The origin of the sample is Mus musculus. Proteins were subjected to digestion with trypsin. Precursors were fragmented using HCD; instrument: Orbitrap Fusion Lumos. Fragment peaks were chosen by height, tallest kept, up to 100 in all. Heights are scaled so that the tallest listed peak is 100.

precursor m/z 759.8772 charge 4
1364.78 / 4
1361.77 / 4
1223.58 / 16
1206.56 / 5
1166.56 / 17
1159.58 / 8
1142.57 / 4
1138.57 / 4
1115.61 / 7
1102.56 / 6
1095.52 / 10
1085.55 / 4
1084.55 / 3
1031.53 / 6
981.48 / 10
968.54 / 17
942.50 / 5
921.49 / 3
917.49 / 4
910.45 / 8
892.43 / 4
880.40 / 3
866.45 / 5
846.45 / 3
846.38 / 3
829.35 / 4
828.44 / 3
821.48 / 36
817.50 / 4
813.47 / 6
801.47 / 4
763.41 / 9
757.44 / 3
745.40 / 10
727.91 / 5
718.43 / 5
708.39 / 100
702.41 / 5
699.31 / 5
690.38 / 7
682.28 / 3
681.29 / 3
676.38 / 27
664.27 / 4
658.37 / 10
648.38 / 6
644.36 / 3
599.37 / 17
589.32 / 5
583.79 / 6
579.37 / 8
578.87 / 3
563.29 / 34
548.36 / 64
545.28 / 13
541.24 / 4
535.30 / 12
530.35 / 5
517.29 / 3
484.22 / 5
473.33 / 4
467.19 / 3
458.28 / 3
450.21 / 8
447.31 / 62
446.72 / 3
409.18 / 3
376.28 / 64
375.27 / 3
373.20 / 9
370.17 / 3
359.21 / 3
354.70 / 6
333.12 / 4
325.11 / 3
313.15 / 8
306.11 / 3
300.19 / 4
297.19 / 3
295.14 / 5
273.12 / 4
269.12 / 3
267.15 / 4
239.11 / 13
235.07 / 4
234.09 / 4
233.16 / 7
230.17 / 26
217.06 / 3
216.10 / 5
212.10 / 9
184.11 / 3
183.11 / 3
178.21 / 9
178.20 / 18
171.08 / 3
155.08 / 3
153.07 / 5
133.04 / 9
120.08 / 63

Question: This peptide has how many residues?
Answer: Residues: 27.

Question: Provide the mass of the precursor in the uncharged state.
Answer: The value is 3035.480 Da, the product of (m/z − 1.00728) and 4.

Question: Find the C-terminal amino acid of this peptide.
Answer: Lysine, symbol K.

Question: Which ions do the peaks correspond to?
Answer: 120.08 [Imm-F] | 133.04 [Imm-C(cam)] | 155.08 [GP internal] | 184.11 [PN-CO internal] | 212.10 [PN internal] | 216.10 [NT internal] | 217.06 [SM[Oxidation]-H2O internal] | 230.17 [whole tag] | 235.07 [SM[Oxidation] internal] | 239.11 [b2] | 267.15 [FF-CO internal] | 269.12 [GPN internal] | 273.12 [TNG internal] | 295.14 [FF internal] | 306.11 [SM[Oxidation]A internal] | 313.15 [PNT internal] | 333.12 [M[Oxidation]AN internal] | 354.70 [y4++] | 370.17 [GPNT internal] | 373.20 [b8-H2O++] | 376.28 [y1] | 446.72 [b9-H2O++] | 447.31 [y2] | 450.21 [b5] | 484.22 [PNTNG internal] | 530.35 [y3-H2O] | 535.30 [a6] | 545.28 [b6-H2O] | 548.36 [y3] | 563.29 [b6] | 583.79 [b12++] | 648.38 [a7] | 658.37 [b7-H2O] | 676.38 [b7] | 690.38 [y4-H2O] | 708.39 [y4] | 745.40 [b8-H2O] | 763.41 [b8] | 821.48 [y5] | 846.45 [b9-CH4SO] | 892.43 [b9-H2O] | 910.45 [b9] | 917.49 [b10-CH4SO] | 968.54 [y6] | 981.48 [b10] | 1031.53 [b11-CH4SO] | 1095.52 [b11] | 1102.56 [b12-CH4SO] | 1115.61 [y7] | 1138.57 [a12] | 1159.58 [b13-CH4SO] | 1166.56 [b12] | 1206.56 [b13-NH3] | 1223.58 [b13]

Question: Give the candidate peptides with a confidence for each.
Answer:
* HTGPGILSM[Oxidation]ANAGPNTNGSQFFIC[Carbamidomethyl]TAK[TMT6plex] | 99%

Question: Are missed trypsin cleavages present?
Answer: The peptide contains none.

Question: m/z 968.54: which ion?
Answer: It is y6 at m/z 968.54: the last 6 residues (FICTAK), charge 1+.

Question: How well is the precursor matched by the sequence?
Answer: Calculated m/z: 759.8772; error: 0.0 ppm.

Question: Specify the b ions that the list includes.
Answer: b2, b5, b6, b7, b8, b9, b10, b11, b12 and b13.